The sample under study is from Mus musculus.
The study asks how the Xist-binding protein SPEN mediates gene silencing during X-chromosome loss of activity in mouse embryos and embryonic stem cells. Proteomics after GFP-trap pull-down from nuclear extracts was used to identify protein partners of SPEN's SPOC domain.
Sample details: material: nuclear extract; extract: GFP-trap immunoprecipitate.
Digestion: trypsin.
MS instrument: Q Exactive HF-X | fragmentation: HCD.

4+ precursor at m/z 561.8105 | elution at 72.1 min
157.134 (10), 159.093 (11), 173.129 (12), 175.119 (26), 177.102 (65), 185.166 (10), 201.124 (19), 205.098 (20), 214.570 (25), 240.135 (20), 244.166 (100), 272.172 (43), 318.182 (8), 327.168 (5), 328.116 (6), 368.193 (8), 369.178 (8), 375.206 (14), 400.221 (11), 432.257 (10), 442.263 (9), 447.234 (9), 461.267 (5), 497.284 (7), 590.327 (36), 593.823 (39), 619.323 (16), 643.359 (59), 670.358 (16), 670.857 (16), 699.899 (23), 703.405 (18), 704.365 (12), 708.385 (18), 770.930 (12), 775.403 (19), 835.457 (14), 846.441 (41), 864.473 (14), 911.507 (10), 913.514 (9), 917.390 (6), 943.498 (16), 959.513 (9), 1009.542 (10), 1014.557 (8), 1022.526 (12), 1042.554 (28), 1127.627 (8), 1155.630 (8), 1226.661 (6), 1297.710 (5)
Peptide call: GFLEKEAAIVSRPLNPFMPK
Chance of being right: 0.99
Precursor error: -0.3 ppm | Matched intensity: 51% | Bond coverage: 13 of 19 | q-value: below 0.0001 | From protein: Nitric oxide synthase-interacting protein (Nosip, Q9D6T0) | Protein's organism: Mus musculus | Residues whose order the peaks leave open: G1-F2, E4-K5, S11-R12, L14-N15, P16-F17, P19-K20
Assignments: 244.166 is y2, 375.206 is y3, 619.323 is y5, 943.498 is y8, 593.823 is y10++, 643.359 is y11++, 770.930 is y14++, 835.457 is y15++, 205.098 is b2, 318.182 is b3, 704.365 is b6, 775.403 is b7, 846.441 is b8, 959.513 is b9, 699.899 is b13++, 1127.627 is b11-H2O, 177.102 is a2, 400.221 is int(KEAA)